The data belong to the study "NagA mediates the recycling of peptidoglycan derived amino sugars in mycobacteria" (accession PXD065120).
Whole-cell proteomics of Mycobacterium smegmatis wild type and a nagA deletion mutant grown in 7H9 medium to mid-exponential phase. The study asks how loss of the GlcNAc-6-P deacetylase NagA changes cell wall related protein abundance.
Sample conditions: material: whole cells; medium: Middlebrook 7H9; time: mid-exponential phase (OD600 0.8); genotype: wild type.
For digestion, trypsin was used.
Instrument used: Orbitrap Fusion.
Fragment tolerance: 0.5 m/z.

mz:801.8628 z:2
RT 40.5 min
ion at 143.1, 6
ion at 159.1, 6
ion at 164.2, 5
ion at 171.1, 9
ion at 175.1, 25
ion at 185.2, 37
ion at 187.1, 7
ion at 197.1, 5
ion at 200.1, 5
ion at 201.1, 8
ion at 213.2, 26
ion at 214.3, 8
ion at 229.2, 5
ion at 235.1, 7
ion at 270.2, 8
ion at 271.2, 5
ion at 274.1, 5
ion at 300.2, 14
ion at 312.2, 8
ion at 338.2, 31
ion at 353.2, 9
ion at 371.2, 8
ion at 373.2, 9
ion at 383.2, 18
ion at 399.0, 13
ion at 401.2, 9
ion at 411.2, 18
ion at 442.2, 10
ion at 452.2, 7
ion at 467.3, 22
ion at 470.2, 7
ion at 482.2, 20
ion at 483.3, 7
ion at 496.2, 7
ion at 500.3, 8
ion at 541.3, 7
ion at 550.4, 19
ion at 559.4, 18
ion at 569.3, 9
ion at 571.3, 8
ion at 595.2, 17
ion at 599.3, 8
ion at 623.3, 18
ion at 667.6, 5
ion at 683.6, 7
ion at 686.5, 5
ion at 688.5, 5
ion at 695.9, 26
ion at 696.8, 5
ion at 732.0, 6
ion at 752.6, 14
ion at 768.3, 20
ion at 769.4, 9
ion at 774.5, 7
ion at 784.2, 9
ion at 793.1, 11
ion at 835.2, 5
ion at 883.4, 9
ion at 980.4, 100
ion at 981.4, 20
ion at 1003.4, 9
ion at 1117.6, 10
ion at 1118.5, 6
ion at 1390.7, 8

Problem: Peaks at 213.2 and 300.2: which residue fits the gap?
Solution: For a gap of 87.0, the match is serine (S), with residue mass 87.0.

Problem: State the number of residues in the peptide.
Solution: The peptide is 13 residues long.

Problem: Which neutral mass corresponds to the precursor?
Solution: Result 1601.711 Da; calc: (m/z − 1.00728) × 2.

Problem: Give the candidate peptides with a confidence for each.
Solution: {"VISGEHPDWDEYR": "confident"}

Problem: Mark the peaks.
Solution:
175.1,y1
338.2,y2
467.3,y3
768.3,y5
883.4,y6
442.2,y6^2+
980.4,y7
1117.6,y8
559.4,y8^2+
1390.7,y11
695.9,y11^2+
752.6,y12^2+
213.2,b2
300.2,b3
623.3,b6
312.2,b6^2+
550.4,y8-18^2+
1003.4,b9-18
185.2,a2
793.1,prec-18^2+
159.1,immonium W
769.4,y5 isotope
981.4,y7 isotope

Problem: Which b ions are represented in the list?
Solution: b2, b3 and b6.

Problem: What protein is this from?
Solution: Pyridoxamine 5'-phosphate oxidase-related FMN-binding protein (MSMEI_6313, I7GGH2), residues 110 to 122.

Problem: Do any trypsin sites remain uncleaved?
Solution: Zero.

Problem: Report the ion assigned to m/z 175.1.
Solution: m/z 175.1: y1, the last residue (R), charge 1+.